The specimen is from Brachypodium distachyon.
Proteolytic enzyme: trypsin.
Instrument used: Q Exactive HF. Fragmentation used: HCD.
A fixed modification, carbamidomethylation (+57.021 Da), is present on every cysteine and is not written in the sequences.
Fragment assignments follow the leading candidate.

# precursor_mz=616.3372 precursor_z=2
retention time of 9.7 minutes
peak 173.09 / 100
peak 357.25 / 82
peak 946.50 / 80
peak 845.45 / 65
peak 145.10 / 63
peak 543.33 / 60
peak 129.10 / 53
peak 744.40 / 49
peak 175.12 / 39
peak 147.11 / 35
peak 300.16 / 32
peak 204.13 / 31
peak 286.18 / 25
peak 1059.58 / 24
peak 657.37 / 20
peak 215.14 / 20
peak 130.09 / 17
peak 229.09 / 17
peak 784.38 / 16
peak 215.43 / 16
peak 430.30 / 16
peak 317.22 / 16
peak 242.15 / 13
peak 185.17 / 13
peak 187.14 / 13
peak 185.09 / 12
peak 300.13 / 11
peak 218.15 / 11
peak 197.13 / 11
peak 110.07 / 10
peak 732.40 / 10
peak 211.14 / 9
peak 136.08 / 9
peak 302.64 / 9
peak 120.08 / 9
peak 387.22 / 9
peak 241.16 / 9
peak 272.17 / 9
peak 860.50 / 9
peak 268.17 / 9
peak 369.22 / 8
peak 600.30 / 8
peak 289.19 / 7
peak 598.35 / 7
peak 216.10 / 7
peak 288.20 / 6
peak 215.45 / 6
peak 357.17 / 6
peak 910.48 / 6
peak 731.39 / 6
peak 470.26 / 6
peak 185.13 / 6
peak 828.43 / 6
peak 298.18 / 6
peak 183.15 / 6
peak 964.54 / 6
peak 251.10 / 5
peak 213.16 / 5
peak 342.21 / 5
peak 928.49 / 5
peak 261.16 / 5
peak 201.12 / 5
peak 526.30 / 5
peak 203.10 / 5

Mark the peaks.
175.12 = y1 +R | 288.20 = y2 +L | 543.33 = y5 +PSA | 657.37 = y6 +N | 744.40 = y7 +S | 845.45 = y8 +T | 946.50 = y9 +T | 1059.58 = y10 +L | 173.09 = b2 +TA | 286.18 = b3 +L | 387.22 = b4 +T | 526.30 = y5-NH3 | 828.43 = y8-NH3 | 928.49 = y9-H2O | 268.17 = b3-H2O | 369.22 = b4-H2O | 470.26 = b5-H2O | 145.10 = a2 | 185.09 = internal PS | 185.13 = internal AL | 187.14 = internal LT-CO | 197.13 = internal LT-H2O | 203.10 = internal TT | 215.14 = internal LT

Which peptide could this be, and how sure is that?
TALTTSNPSALR - firm

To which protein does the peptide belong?
Cell division cycle protein 48 (LOC100821246, I1H9M9), residues 462 to 473 (other genes whose proteins hold it: 1).

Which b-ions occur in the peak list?
b2, b3 and b4.

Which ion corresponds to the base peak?
The signal at m/z 173.09 corresponds to b2, namely the first 2 residues (TA), charge 1+.

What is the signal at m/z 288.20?
The ion at m/z 288.20 is y2, corresponding to the last 2 residues (LR), charge 1+.